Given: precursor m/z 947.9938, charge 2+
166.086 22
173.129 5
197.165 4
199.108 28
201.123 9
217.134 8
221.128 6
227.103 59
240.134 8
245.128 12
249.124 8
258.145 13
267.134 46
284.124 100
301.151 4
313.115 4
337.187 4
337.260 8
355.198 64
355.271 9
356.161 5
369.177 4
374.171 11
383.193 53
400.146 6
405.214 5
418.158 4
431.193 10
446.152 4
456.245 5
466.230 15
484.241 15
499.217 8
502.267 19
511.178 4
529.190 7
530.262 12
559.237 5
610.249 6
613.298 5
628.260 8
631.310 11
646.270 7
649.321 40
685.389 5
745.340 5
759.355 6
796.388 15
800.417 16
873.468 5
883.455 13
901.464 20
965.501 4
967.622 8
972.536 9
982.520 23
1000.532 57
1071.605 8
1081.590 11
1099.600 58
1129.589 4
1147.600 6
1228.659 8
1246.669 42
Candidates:
  KLIESNDTVVFPEGVTF (confidence 99%)
Modified residues: none | Elemental formula: C87H135N19O28 | Intensity explained: 77% | Bond coverage: 9 of 16 | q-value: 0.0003 | Precursor neutral mass: 1893.973 Da | Residues whose order the peaks leave open: K1-I3, E4-N6, P12-V15
Matched peaks:
* 284.12 = int PEG
* 227.10 = int PE
* 1099.60 = b(10)
* 1000.53 = b(9)
* 383.19 = int PEGV
* 267.13 = y(2)
* 1246.67 = b(11)
* 649.32 = y(6)
* 199.11 = int PE-CO
* 982.52 = b(9)-H2O
* 166.09 = y(1)
* 901.46 = b(8)
* 800.42 = b(7)
* 484.24 = int PEGVT
* 796.39 = y(7)
* 258.15 = int GVT
* 883.46 = b(8)-H2O
* 245.13 = int FP
* 1081.59 = b(10)-H2O
* 631.31 = y(6)-H2O
* 374.17 = int FPE
* 431.19 = int FPEG
* 972.54 = a(9)
* 201.12 = int TV
* 355.27 = b(3)
* 1228.66 = b(11)-H2O
* 249.12 = y(2)-H2O
* 337.26 = b(3)-H2O
* 240.13 = int GVT-H2O
* 1071.61 = a(10)
* 217.13 = int FP-CO
* 405.21 = y(4)-H2O
* 173.13 = int TV-CO
* 873.47 = a(8)
* 685.39 = b(6)
* 356.16 = int FPE-H2O
* 418.16 = int SNDT
* 446.15 = int ESND

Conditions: Derived from Caenorhabditis elegans. Experimental condition: strain: syp-4::ha(ie29); gfp::cosa-1(meIs8); genotype: HA-tagged SYP-4, GFP-tagged COSA-1; material: meiotic nuclei from germline; time: young adult (48 hours after L1); medium: peptone-enriched nematode growth medium with E. coli OP50; treatment: bait: anti-HA antibody (SYP-4::HA); extract: anti-HA immunoprecipitation, in-gel digestion. Digestion: chymotrypsin.